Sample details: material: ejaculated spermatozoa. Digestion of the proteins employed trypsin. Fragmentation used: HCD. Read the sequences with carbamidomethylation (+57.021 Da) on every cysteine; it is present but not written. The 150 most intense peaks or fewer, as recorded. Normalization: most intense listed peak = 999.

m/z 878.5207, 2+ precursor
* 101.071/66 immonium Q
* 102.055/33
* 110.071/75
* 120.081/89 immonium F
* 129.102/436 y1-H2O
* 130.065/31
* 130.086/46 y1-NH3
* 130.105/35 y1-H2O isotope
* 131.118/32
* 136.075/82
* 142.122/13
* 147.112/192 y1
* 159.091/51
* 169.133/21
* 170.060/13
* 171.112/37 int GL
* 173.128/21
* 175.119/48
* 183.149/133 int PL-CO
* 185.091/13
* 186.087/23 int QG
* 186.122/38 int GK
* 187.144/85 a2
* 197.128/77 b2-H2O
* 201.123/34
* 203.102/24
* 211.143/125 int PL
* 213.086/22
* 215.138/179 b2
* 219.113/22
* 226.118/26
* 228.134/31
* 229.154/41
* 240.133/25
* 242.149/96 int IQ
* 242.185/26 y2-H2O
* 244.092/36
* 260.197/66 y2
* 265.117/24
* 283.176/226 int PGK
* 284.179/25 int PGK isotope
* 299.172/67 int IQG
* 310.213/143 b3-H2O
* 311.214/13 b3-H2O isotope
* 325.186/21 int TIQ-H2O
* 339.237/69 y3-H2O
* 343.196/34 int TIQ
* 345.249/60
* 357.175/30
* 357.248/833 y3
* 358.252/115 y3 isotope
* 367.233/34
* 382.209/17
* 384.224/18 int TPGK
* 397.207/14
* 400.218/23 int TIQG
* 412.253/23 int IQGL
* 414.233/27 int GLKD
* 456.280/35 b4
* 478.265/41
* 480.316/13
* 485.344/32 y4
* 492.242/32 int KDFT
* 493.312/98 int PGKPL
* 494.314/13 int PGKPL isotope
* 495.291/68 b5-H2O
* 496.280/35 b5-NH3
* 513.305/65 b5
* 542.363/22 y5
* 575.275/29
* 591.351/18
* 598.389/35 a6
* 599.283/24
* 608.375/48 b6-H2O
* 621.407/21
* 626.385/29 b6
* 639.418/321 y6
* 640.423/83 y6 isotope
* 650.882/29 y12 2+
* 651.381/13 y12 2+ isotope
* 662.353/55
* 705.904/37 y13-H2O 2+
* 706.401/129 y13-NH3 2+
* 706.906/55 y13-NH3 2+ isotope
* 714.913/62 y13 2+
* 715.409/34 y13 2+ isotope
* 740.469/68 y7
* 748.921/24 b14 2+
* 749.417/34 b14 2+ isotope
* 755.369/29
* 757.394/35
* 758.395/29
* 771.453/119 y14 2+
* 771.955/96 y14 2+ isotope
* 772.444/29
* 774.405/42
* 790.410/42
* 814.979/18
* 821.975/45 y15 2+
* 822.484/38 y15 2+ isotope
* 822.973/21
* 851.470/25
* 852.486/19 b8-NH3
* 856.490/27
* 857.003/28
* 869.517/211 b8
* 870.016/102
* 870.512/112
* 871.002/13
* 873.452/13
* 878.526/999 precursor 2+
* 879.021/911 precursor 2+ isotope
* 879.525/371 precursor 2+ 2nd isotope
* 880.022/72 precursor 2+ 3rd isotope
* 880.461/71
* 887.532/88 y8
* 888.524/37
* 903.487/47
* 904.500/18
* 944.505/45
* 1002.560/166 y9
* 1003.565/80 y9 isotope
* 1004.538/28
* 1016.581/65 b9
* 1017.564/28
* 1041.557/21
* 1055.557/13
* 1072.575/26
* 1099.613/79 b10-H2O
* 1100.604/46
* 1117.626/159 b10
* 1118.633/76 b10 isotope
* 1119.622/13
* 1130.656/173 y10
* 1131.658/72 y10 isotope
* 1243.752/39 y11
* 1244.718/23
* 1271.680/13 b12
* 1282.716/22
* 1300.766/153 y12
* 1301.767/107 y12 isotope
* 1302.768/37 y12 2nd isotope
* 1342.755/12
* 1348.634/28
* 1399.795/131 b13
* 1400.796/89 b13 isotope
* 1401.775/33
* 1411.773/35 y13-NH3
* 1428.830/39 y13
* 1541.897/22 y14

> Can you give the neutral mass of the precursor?
1755.027 Da = 2 × (m/z − 1.00728).

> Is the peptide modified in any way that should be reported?
Nope.

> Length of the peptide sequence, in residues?
16 amino acid residues.

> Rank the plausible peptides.
- LTIQGLKDFTPGKPLK, high, 99%